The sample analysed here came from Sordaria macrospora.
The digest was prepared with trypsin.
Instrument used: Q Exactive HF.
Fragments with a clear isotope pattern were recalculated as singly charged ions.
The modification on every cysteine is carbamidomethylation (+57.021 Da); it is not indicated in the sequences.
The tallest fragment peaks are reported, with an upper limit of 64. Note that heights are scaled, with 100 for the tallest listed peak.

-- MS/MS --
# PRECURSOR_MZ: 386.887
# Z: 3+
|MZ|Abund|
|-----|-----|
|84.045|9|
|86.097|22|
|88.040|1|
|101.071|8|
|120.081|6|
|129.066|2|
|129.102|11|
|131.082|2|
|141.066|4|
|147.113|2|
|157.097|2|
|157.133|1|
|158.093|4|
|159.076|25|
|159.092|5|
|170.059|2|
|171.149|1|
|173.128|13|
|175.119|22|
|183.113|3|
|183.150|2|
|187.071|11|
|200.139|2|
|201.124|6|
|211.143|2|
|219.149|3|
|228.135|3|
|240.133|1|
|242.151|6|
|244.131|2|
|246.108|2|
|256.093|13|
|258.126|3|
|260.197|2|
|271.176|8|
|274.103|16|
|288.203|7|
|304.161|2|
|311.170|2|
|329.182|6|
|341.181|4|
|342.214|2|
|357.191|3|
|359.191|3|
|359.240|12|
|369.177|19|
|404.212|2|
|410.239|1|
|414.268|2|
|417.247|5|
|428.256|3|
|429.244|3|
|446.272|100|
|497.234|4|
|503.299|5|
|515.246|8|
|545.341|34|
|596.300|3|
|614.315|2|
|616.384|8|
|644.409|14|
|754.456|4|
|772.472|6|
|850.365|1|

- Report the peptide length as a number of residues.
  Residues: 11.

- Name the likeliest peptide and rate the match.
  EGEKAVVEGIK
Reliability: 90%
Not ruled out: none found

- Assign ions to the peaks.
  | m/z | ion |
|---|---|
| 147.113 | y1 |
| 260.197 | y2 |
| 187.071 | b2 |
| 515.246 | b5 |
| 258.126 | b5(2+) |
| 614.315 | b6 |
| 357.191 | b7(2+) |
| 129.102 | y1-H2O |
| 497.234 | b5-H2O |
| 596.300 | b6-H2O |
| 159.076 | a2 |
| 311.170 | int(EKA-H2O) |
| 329.182 | int(EKA) |
| 84.045 | Imm-E-H2O |
| 86.097 | Imm-L/I |

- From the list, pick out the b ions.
  b2, b5, b6 and b7.

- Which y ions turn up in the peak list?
  y1 and y2.